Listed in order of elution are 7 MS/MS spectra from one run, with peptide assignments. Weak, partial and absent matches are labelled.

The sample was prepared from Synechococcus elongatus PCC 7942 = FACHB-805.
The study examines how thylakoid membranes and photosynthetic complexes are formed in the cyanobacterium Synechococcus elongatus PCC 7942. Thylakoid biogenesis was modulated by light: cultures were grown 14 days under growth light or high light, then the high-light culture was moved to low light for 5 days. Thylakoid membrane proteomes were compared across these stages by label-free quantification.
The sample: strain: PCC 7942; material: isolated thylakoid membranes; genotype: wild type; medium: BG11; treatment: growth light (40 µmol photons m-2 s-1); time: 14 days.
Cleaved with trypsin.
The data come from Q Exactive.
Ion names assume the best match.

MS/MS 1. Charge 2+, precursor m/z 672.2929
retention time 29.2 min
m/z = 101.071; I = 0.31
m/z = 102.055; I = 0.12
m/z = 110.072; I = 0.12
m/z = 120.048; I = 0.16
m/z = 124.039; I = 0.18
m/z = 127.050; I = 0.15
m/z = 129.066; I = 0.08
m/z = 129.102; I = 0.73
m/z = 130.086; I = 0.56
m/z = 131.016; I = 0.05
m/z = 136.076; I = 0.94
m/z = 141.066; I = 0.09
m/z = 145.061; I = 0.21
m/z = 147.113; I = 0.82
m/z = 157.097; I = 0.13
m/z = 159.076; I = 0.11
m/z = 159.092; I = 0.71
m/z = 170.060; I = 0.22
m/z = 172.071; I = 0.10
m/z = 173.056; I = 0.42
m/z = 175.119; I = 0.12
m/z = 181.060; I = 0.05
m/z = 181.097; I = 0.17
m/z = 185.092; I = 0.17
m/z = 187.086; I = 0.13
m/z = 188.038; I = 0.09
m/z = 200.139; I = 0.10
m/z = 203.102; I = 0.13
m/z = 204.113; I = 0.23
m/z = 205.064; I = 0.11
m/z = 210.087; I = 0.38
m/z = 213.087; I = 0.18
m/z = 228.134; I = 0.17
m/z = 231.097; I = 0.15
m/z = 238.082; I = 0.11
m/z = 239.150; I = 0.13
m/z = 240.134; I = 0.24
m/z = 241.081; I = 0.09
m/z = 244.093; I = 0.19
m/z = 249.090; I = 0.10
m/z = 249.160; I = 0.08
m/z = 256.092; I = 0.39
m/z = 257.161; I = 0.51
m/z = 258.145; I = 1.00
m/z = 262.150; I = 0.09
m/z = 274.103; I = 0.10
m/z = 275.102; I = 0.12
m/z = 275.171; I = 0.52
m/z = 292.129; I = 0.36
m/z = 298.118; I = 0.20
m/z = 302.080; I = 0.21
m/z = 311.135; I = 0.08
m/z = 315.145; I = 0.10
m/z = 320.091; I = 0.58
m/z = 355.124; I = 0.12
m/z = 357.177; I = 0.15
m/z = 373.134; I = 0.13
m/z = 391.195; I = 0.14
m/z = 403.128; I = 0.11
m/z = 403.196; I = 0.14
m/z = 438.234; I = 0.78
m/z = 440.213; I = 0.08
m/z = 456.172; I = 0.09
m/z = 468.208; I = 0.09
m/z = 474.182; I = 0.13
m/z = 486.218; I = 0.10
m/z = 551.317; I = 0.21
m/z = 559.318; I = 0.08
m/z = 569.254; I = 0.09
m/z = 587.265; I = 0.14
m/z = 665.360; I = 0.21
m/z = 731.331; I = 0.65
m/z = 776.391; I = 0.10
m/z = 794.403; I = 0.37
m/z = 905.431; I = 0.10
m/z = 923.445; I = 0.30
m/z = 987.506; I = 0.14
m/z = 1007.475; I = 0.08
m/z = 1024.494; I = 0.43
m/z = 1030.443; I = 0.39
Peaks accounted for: nothing assigned
Proposed peptide: unknown

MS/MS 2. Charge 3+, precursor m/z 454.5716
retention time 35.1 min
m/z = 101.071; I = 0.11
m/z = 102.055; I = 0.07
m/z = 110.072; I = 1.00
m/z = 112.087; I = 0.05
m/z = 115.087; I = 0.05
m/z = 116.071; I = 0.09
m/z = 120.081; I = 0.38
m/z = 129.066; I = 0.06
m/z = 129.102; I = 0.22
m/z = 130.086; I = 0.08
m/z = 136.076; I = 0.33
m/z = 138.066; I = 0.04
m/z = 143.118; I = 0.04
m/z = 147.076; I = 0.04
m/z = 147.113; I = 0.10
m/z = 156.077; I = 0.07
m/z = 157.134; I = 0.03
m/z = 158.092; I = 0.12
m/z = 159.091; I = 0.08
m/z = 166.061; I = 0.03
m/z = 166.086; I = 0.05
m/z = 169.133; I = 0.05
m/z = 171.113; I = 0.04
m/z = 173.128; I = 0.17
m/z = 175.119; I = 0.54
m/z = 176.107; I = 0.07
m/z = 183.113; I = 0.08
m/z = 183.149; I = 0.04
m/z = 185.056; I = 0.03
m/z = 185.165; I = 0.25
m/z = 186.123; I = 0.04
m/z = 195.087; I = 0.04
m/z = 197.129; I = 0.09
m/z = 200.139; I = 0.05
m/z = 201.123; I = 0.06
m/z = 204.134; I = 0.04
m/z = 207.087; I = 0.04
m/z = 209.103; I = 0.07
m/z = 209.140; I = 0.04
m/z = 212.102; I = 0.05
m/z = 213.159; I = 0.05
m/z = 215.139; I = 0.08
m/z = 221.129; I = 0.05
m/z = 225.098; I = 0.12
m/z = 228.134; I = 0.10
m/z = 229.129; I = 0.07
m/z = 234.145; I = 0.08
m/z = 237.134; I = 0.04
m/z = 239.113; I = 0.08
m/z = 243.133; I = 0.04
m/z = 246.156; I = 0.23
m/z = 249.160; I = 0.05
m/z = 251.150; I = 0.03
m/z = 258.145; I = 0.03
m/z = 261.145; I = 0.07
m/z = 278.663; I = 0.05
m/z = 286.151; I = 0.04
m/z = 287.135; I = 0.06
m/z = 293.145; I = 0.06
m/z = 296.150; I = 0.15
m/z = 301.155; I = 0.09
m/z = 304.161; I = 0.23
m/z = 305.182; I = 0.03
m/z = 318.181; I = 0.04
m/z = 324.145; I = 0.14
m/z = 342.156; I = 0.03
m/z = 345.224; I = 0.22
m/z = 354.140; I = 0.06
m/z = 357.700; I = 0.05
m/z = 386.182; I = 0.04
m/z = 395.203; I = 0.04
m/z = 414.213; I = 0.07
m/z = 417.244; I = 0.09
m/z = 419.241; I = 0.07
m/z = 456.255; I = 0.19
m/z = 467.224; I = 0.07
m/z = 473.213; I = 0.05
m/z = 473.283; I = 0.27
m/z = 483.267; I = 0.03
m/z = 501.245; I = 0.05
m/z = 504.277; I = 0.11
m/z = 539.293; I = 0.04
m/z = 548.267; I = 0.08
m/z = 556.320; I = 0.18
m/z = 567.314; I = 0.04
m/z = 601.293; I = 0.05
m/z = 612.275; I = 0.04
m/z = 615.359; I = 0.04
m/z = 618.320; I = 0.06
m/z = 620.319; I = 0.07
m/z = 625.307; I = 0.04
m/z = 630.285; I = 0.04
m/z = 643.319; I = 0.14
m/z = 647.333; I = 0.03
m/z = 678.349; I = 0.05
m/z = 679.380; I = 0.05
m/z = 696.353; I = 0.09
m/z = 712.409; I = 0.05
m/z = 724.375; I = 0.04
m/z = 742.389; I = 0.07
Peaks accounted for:
101.071 → imm(Q)
110.072 → imm(H)
112.087 → imm(R-NH3)
120.081 → imm(F)
158.092 → y1-NH3
175.119 → y1
221.129 → a2
229.129 → y2-NH3
246.156 → y2
258.145 → SLG internal
345.224 → y3
386.182 → b3
395.203 → HSLG internal
456.255 → y4-NH3
473.213 → b4
473.283 → y4
556.320 → y5-CH4SO
620.319 → y5
625.307 → b6-H2O
643.319 → b6
712.409 → y7-CH4SO
724.375 → b7-H2O
742.389 → b7
Proposed peptide: FTHSLGVM[+15.9949]QVAR
How sure: secure
Order taken from the database: F1-H3, L5-G6

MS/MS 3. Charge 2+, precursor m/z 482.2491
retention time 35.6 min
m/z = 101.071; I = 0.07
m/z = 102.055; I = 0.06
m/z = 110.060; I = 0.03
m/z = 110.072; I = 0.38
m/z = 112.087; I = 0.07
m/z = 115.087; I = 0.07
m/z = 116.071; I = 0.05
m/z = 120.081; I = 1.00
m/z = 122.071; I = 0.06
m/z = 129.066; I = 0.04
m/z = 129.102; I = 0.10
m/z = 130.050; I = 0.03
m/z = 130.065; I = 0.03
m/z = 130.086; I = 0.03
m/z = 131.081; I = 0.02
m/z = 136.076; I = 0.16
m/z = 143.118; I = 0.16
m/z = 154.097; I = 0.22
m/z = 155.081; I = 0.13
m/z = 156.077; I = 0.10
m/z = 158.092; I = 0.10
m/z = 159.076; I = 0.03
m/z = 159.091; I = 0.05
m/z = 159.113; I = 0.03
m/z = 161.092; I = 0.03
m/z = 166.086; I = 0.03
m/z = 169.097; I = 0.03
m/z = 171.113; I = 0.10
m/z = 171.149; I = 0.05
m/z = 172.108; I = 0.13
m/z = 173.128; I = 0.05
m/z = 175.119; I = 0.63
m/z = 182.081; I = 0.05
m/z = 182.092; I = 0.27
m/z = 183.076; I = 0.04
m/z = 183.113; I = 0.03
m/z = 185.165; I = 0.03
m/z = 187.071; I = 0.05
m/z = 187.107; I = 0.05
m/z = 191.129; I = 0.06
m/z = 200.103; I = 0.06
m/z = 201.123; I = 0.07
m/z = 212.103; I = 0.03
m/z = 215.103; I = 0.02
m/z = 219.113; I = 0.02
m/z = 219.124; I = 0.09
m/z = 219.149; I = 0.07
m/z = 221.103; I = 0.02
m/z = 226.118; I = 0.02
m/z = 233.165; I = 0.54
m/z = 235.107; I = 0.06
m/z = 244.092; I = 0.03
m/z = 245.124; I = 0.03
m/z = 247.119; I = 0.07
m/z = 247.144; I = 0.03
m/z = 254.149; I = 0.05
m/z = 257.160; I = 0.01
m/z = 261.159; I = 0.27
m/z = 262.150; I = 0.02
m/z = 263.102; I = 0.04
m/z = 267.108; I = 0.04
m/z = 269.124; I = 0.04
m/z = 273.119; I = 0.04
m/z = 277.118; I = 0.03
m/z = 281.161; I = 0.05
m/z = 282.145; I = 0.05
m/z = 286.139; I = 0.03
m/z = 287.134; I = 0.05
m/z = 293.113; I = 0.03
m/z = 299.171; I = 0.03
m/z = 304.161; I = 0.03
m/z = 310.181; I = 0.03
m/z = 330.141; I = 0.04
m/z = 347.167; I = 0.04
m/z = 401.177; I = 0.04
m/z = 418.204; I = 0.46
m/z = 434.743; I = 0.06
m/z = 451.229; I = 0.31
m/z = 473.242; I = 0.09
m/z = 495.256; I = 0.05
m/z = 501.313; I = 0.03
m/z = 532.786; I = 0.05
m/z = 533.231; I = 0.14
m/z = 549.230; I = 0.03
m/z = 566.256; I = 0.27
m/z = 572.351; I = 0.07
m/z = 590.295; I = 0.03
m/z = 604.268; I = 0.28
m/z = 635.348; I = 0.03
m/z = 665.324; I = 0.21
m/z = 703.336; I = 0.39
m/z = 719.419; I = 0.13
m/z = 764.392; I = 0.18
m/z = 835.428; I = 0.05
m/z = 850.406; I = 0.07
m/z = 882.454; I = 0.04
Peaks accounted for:
101.071 → AG-CO internal
112.087 → imm(R-NH3)
120.081 → imm(F)
129.066 → AG internal
143.118 → VA-CO internal
158.092 → y1-NH3
159.076 → AD-CO internal
171.113 → VA internal
175.119 → y1
187.071 → AD internal
219.149 → FV-CO internal
233.165 → a2
244.092 → DAG internal
247.144 → FV internal
261.159 → b2
273.119 → y2-NH3
286.139 → VAD internal
330.141 → y3-NH3
347.167 → y3
401.177 → y4-NH3
418.204 → y4
473.242 → precursor-H2O(2+)
533.231 → y5
604.268 → y6
703.336 → y7
850.406 → y8
Proposed peptide: LFVADAGDR
How sure: secure
Species: Synechococcus elongatus | Order taken from the database: G7-D8

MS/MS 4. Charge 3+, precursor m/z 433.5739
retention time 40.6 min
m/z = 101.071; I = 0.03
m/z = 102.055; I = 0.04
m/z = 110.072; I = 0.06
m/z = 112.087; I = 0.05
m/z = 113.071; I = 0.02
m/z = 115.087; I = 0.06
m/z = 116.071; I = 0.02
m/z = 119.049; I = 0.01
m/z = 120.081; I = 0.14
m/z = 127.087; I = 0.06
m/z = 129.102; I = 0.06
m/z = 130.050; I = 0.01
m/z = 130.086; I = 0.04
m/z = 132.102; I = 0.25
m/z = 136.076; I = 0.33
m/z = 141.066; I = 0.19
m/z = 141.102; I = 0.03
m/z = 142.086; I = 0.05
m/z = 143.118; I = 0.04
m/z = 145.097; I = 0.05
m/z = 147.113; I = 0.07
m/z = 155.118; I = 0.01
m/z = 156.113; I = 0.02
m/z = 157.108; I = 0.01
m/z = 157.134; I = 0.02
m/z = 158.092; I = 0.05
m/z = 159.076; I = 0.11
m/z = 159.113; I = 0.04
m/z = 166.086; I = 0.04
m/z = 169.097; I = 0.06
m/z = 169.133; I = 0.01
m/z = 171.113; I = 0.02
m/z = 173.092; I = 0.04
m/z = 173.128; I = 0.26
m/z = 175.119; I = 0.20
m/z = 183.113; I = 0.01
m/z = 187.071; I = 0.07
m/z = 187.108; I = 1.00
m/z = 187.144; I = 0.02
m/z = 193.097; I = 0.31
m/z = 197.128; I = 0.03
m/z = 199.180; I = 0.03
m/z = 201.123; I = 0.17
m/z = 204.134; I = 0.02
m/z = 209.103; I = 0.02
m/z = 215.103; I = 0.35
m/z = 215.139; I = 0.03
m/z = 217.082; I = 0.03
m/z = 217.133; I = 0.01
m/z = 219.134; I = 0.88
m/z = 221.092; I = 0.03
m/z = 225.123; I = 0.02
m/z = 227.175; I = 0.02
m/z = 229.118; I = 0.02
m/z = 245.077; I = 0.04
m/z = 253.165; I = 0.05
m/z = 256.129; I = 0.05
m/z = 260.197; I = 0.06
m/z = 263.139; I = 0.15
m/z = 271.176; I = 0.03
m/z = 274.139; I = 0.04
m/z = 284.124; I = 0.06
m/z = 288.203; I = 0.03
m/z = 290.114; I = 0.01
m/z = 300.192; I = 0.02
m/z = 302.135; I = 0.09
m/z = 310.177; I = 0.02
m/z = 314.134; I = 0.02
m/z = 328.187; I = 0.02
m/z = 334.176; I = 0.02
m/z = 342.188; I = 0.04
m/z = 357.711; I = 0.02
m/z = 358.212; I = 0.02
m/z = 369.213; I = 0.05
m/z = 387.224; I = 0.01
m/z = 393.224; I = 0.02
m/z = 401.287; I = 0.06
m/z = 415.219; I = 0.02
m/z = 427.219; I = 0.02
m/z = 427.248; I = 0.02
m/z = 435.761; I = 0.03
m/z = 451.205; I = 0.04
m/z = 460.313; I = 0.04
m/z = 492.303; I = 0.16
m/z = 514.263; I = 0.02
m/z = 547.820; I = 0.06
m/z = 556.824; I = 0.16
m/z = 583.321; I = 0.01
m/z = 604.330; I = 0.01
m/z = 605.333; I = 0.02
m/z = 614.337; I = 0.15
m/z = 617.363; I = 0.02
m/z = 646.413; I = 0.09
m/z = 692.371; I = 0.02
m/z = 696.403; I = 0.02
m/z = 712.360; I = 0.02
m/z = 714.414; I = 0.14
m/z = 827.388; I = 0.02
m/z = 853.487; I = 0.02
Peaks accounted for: nothing assigned
Proposed peptide: not identified

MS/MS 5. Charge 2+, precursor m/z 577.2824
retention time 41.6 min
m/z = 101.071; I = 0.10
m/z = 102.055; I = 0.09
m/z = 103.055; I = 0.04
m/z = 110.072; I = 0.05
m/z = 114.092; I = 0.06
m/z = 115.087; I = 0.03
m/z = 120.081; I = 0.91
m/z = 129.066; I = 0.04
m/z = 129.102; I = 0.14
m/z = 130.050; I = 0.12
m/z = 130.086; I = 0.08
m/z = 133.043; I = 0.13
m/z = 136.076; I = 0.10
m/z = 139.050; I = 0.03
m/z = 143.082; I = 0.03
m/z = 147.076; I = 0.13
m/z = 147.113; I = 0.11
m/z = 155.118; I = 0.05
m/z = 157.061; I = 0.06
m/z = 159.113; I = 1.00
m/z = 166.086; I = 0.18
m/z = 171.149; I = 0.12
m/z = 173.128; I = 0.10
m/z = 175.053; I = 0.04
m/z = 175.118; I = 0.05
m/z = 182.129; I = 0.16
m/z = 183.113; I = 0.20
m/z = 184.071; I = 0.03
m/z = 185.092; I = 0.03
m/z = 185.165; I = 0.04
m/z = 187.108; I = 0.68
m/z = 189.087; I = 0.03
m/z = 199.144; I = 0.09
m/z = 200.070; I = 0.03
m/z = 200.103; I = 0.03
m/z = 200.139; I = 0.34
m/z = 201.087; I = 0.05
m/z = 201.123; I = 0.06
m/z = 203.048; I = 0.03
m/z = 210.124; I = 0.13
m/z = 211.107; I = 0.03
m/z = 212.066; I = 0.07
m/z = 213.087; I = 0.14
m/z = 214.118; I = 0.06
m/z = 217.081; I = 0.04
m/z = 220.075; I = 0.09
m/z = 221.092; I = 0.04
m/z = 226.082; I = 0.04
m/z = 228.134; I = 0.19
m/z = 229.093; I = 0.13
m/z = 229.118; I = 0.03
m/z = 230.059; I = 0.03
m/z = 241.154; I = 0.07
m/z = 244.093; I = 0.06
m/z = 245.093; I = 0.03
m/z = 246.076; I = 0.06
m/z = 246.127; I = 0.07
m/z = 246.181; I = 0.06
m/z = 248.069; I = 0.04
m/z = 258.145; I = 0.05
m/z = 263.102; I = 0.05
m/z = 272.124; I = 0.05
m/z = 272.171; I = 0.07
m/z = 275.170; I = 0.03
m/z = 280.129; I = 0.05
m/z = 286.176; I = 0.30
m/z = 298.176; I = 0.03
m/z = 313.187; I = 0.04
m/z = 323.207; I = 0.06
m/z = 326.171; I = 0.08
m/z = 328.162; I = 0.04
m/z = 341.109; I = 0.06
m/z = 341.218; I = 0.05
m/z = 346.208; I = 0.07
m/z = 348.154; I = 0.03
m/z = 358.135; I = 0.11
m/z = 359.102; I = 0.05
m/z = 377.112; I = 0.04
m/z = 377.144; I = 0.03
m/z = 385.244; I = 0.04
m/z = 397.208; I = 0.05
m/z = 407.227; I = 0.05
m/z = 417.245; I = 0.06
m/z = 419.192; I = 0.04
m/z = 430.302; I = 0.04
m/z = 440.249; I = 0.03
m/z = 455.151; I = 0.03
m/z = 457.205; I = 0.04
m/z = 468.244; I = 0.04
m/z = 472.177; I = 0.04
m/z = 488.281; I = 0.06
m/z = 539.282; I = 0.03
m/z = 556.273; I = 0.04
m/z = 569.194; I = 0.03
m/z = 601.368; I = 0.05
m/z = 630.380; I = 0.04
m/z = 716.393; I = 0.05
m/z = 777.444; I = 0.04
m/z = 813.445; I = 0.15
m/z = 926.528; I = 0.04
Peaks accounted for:
102.055 → imm(E)
120.081 → imm(F)
129.102 → y1-H2O
130.086 → y1-NH3
133.043 → a1
147.113 → y1
220.075 → a2
230.059 → b2-H2O
246.181 → y2
248.069 → b2
359.102 → b3-H2O
377.112 → b3
430.302 → y4
630.380 → y6
777.444 → y7
Proposed peptide: C[+57.0215]SEFAEAIVK
How sure: probable
Order taken from the database: C1-S2, A5-E6, A7-I8

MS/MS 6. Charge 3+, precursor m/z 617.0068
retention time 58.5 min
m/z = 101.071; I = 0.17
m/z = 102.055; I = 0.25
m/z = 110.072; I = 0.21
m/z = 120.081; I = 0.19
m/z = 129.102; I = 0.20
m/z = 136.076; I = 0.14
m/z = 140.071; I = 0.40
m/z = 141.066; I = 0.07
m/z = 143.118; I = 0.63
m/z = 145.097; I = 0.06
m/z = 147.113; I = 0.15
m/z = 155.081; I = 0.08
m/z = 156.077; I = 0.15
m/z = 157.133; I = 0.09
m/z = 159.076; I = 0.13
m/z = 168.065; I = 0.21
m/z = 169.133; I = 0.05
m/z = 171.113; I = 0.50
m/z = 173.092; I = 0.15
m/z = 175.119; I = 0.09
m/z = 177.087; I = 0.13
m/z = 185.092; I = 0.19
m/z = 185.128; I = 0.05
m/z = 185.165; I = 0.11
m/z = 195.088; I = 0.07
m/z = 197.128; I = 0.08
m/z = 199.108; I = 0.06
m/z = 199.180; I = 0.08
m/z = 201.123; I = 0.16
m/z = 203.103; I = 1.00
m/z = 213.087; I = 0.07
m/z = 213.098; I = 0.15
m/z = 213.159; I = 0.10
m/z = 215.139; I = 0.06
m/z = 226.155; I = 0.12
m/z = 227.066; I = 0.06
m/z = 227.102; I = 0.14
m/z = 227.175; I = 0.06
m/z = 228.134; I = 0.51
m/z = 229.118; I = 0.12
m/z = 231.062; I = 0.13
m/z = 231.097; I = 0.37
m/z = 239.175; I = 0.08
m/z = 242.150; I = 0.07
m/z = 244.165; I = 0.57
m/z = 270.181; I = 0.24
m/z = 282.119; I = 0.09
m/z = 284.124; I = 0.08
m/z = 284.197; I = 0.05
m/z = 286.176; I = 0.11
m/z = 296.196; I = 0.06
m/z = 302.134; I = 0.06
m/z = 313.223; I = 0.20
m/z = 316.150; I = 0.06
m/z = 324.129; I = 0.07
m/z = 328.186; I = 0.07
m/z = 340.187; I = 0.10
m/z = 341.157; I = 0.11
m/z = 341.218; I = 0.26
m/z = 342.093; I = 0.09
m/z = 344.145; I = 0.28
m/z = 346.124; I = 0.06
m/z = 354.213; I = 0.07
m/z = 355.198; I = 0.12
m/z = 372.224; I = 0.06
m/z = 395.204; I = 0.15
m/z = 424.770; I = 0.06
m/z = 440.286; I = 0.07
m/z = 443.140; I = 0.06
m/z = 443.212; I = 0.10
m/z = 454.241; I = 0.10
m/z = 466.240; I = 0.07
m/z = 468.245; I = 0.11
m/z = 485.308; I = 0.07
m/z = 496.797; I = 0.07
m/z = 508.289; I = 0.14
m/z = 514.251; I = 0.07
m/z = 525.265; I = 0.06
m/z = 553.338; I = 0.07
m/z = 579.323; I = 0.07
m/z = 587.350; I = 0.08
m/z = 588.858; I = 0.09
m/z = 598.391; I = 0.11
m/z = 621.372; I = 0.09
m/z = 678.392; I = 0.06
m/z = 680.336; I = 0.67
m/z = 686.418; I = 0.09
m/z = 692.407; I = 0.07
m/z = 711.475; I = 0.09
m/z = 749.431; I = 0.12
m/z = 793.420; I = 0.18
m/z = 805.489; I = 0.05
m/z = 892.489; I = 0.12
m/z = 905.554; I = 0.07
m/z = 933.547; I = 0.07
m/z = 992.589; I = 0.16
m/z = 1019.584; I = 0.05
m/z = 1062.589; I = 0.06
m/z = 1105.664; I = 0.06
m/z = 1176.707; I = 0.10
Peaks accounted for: nothing assigned
Proposed peptide: not identified

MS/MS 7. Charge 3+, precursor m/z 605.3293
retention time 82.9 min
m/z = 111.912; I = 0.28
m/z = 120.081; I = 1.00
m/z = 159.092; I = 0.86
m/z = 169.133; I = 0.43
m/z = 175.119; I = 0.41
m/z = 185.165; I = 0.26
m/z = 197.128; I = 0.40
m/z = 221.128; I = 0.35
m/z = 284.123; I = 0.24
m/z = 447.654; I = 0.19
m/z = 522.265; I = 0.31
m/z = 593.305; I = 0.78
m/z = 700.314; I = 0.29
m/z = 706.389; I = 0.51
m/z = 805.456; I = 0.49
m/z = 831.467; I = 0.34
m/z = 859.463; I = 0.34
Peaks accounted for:
120.081 → imm(F)
169.133 → PV-CO internal
175.119 → y1
197.128 → PV internal
284.123 → PAD internal
522.265 → y4
593.305 → y5
700.314 → b7
706.389 → y6
805.456 → y7
Proposed peptide: TPADDSILPVVLAAFER
How sure: probable
Order taken from the database: T1-I7, L8-V10, A14-E16